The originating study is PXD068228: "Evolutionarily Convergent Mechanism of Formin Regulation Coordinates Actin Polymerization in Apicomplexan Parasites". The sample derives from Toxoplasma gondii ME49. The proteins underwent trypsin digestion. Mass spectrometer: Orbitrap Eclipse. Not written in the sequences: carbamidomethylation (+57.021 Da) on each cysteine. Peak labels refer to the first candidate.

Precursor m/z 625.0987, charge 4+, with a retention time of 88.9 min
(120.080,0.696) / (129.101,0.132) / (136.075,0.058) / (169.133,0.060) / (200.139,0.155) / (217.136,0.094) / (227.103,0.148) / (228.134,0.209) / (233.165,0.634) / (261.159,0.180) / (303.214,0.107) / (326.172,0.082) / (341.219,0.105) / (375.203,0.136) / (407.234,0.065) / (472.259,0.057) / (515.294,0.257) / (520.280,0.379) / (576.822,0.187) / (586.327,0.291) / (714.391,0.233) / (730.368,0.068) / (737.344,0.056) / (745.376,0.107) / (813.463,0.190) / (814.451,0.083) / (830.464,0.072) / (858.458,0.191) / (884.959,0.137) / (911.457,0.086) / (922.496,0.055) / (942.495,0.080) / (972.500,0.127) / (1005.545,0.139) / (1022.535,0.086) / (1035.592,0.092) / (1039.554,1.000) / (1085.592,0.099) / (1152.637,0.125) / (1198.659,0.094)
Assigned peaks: 303.21 [y2 +RK]; 515.29 [y4 +PD]; 586.33 [y5 +A]; 714.39 [y6 +Q]; 813.46 [y7 +V]; 407.23 [y7++]; 942.50 [y8 +E]; 1039.55 [y9 +P]; 520.28 [y9++]; 1152.64 [y10 +L]; 576.82 [y10++]; 884.96 [y15++]; 1005.55 [y17++ +IK]; 261.16 [b2 +FL]; 375.20 [b3 +N]; 129.10 [y1-H2O]; 1022.54 [y9-NH3]; 233.17 [a2]; 200.14 [LN-CO internal]; 227.10 [PE internal]; 228.13 [LN internal]; 326.17 [PEV internal]; 341.22 [LNL internal]; 472.26 [KPVM(ox) internal]; 120.08 [imm. F]
Proposed sequence: FLNLIKPVM(ox)CILPEVQAPDRK [near certain, 99%]
PTMs: oxidation on M9
Formula: C113H189N29O30S2
Calculated mass: 2496.3597 Da
Bonds covered: 12 of 20
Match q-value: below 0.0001
Species: Toxoplasma gondii
Observed mass: 2496.366 Da
Order taken from the database: F1-L2, I5-K6, P7-I11, P18-D19, R20-K21